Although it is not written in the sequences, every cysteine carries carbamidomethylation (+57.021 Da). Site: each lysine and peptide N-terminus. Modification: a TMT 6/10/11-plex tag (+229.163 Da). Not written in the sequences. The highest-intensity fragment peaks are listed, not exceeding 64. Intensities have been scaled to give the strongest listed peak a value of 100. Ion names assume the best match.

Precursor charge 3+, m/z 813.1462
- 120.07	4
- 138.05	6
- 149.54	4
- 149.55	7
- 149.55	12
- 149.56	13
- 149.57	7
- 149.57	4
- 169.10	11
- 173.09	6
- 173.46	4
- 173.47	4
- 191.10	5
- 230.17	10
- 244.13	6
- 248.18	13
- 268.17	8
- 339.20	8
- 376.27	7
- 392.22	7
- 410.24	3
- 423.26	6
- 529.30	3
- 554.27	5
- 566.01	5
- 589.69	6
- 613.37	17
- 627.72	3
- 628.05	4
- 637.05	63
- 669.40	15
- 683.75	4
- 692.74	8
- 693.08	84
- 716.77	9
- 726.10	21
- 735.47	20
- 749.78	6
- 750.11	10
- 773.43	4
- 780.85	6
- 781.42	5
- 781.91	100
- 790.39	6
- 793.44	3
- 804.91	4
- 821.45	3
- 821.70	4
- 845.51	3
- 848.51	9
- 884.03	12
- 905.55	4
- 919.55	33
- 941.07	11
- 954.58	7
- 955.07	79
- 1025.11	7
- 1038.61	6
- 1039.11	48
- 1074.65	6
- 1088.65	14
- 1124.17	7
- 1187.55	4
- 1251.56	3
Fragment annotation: 120.07 y1 +T, 191.10 y2 +A, 529.30 y6, 845.51 b3 +KEE, 423.26 b3^2+, 735.47 b7^2+, 848.51 b9^2+ +PE, 884.03 b10^2+ +A, 919.55 b11^2+ +A, 955.07 b12^2+ +A, 1039.11 b14^2+ +PA, 1088.65 b15^2+ +V, 1124.17 b16^2+ +A, 173.09 y2-18, 244.13 y3-18, 268.17 int PAV, 339.20 int APAV, 410.24 int PAVAA, 230.17 intact tag
Plausible peptides: {"KEEPAVKPEAAAPAVAAT": 0.99}
PTMs: only the fixed ones | Theoretical neutral mass: 2436.4197 Da | Cleavages seen: 10 of 17 | Taxon: Chaetomium thermophilum | Measured neutral mass: 2436.417 Da

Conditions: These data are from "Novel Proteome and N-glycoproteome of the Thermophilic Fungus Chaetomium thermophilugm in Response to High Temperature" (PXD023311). The sample was prepared from Thermochaetoides thermophila. Conditions of this sample: strain: CGMCC 3.17990; material: mycelium; medium: CCM medium; time: 3 days growth; temperature: 30, 50 and 55 °C mixed in one TMT set; fraction: 14. The peptides come from proteins digested with trypsin. How were the spectra acquired? On Q Exactive Plus, using HCD.